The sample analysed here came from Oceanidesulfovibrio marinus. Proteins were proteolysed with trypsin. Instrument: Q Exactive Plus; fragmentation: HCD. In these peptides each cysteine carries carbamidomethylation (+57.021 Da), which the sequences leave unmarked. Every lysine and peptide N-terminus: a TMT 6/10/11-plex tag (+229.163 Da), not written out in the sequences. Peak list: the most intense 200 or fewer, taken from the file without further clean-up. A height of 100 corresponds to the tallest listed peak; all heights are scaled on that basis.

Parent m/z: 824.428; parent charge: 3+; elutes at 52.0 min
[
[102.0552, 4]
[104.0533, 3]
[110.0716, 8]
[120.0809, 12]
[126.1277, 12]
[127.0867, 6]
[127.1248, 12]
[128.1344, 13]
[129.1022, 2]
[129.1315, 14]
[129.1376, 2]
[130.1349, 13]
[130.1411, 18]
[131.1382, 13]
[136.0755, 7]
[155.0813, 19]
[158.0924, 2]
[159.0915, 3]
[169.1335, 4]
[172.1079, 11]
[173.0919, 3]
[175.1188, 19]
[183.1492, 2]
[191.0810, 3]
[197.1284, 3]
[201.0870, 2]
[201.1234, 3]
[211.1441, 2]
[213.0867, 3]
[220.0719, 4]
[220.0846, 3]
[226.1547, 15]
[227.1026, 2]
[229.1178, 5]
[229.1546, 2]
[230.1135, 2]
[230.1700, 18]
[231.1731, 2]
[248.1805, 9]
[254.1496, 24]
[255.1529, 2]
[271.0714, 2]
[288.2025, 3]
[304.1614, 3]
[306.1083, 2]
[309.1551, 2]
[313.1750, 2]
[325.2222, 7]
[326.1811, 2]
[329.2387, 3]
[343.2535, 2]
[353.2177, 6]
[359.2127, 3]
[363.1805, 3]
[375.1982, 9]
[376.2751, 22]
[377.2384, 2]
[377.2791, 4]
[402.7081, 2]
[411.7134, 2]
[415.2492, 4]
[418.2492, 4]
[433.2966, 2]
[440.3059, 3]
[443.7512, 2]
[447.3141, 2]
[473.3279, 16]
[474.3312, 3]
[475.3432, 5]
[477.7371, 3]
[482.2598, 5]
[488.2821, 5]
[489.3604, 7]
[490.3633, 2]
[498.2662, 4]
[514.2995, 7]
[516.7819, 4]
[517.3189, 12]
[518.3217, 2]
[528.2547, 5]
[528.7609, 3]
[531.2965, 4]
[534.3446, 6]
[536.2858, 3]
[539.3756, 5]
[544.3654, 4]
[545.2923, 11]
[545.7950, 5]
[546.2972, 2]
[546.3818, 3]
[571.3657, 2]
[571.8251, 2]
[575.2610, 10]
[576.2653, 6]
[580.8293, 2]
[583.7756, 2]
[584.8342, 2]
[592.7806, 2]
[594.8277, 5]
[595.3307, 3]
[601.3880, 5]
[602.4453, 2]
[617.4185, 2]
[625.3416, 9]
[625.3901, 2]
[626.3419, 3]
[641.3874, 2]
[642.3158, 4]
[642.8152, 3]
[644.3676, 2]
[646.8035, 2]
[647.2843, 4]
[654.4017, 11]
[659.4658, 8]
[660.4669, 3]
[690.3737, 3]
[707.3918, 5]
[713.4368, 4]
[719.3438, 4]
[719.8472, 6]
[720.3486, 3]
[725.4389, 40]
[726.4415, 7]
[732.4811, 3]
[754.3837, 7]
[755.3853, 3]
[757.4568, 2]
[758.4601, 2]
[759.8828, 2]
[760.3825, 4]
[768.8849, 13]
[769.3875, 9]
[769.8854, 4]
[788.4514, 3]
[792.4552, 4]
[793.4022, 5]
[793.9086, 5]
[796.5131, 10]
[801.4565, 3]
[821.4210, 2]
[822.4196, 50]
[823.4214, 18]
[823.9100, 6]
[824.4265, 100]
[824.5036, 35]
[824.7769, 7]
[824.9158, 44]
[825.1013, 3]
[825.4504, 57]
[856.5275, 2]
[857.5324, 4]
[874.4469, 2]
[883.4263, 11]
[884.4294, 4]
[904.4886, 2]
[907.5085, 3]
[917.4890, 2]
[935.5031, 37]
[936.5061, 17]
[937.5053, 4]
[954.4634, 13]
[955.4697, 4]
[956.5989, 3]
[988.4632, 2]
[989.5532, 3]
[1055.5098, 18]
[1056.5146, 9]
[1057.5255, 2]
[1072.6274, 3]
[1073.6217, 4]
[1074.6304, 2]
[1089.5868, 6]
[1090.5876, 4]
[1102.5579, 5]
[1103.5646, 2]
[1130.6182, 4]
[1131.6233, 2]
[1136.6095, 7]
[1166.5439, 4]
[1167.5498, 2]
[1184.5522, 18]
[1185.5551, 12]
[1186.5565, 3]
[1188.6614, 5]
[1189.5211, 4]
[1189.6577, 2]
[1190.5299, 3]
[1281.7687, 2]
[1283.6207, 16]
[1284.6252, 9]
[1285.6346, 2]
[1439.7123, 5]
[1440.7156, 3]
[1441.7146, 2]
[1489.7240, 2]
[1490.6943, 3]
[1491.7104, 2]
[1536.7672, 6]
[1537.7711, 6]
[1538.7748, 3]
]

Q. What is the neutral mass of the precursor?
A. 2470.262 Da, found by subtracting 1.00728 from the m/z and multiplying the difference by 3.

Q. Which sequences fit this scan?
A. STVW(kyn)DLPGVVETAEEHIAER (90%)

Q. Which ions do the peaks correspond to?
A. 175.1188 = y1, 304.1614 = y2, 375.1982 = y3, 488.2821 = y4, 625.3416 = y5, 313.1750 = y5^2+, 754.3837 = y6, 883.4263 = y7, 954.4634 = y8, 477.7371 = y8^2+, 1055.5098 = y9, 528.2547 = y9^2+, 1184.5522 = y10, 592.7806 = y10^2+, 1283.6207 = y11, 642.3158 = y11^2+, 1439.7123 = y13, 1536.7672 = y14, 768.8849 = y14^2+, 418.2492 = b2, 517.3189 = b3, 707.3918 = b4, 822.4196 = b5, 935.5031 = b6, 1089.5868 = b8, 158.0924 = y1-NH3, 1166.5439 = y10-H2O, 583.7756 = y10-H2O^2+, 759.8828 = y14-H2O^2+, 917.4890 = b6-H2O, 907.5085 = a6, 824.4265 = precursor^3+, 254.1496 = int. PGV, 353.2177 = int. PGVV, 482.2598 = int. PGVVE, 102.0552 = imm E, 110.0716 = imm H, 159.0915 = imm W, 230.1700 = tag ion, 126.1277 = tag reporter, 127.1248 = tag reporter, 128.1344 = tag reporter, 129.1315 = tag reporter, 129.1376 = tag reporter, 130.1349 = tag reporter, 130.1411 = tag reporter, 131.1382 = tag reporter, 231.1731 = tag ion iso1, 255.1529 = int. PGV iso1, 518.3217 = b3 iso1, 528.7609 = y9^2+ iso1, 626.3419 = y5 iso1, 642.8152 = y11^2+ iso1, 755.3853 = y6 iso1, 760.3825 = y14-H2O^2+ iso1, 769.3875 = y14^2+ iso1, 769.8854 = y14^2+ iso2, 823.4214 = b5 iso1, 884.4294 = y7 iso1, 936.5061 = b6 iso1, 937.5053 = b6 iso2, 955.4697 = y8 iso1, 1056.5146 = y9 iso1, 1057.5255 = y9 iso2, 1090.5876 = b8 iso1, 1167.5498 = y10-H2O iso1, 1185.5551 = y10 iso1, 1186.5565 = y10 iso2, 1284.6252 = y11 iso1, 1285.6346 = y11 iso2, 1440.7156 = y13 iso1, 1441.7146 = y13 iso2, 1537.7711 = y14 iso1, 1538.7748 = y14 iso2

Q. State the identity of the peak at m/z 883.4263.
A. Ion: y7. m/z: 883.4263. Corresponds to the last 7 residues (EEHIAER), charge 1+.